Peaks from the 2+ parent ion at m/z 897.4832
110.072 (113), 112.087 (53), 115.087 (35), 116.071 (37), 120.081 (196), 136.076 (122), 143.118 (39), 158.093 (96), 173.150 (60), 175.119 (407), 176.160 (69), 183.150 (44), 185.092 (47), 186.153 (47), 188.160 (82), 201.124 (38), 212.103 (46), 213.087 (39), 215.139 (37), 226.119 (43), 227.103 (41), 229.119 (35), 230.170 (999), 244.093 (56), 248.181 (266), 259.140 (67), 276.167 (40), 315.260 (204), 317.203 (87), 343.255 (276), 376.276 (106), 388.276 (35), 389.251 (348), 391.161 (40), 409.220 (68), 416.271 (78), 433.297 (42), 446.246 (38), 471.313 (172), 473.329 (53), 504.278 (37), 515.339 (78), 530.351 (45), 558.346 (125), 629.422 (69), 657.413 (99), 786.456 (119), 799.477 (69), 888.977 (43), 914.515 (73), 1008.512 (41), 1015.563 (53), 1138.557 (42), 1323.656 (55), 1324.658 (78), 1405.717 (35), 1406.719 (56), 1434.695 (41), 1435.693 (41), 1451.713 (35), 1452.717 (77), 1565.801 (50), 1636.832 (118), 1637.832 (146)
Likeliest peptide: [+229.1629]-LQSVEQTFQDLTR
Conf.: confident, 99%
Mods: a TMT 6/10/11-plex tag on the N-terminus
Elemental formula: C75[13C]4H129N20[15N]O26
Theoretical neutral mass: 1792.9522 Da
Mass error: -0.2 ppm
Bonds covered: 11 of 12
Protein match: Peptide chain release factor 1 (prfA, Q31L36)
Location: 10-22
Stretches of unproven order: F8-Q9
Assigned peaks:
175.12,y1 +R
276.17,y2 +T
389.25,y3 +L
504.28,y4 +D
1008.51,y8
1323.66,y11 +SVE
1451.71,y12 +Q
343.26,b1 +[+229.1629]-L
471.31,b2 +Q
558.35,b3 +S
657.41,b4 +V
786.46,b5 +E
914.52,b6 +Q
1015.56,b7 +T
1405.72,b10 +FQD
158.09,y1-NH3
259.14,y2-NH3
1434.70,y12-NH3
315.26,a1
530.35,a3
629.42,a4
888.98,precursor-NH3++
201.12,int. VE-CO
215.14,int. LT
229.12,int. VE
244.09,int. QD
391.16,int. FQD
112.09,imm R-NH3
120.08,imm F
230.17,whole tag
1324.66,y11 isotope
1406.72,b10 isotope
1435.69,y12-NH3 isotope

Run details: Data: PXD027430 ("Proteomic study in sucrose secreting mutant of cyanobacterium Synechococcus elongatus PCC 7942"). organism=Synechococcus elongatus PCC 7942 = FACHB-805. Sample details: strain: PCC 7942. Cleavage enzyme: trypsin. Instrument used: Q Exactive HF.